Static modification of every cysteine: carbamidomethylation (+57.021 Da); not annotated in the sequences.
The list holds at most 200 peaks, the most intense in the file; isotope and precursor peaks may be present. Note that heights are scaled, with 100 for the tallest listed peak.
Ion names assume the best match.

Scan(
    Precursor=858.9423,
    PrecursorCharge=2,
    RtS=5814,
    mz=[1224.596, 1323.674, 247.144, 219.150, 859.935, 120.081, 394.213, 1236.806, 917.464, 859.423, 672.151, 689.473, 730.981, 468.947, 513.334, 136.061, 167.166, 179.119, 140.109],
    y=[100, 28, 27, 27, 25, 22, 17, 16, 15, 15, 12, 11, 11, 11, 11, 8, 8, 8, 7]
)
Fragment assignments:
ion	m/z
y12	1224.596
y13 +V	1323.674
b2 +FV	247.144
b3 +F	394.213
a2	219.150
Imm-F	120.081
Call: FVFVGSYNAGNVSVTR
Conf.: 90%
Error: +4.0 ppm; Backbone bonds with an ion: 3 of 15; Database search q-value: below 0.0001

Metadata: Species sampled: Salmonella enterica subsp. enterica serovar Typhimurium str. 14028S. Conditions of this sample: strain: 14028s (NCTC 12023); genotype: wild type; material: whole cell lysate; treatment: growth temperature 20 °C; medium: LB medium. Protein digestion was performed with trypsin. Instrument | Q Exactive.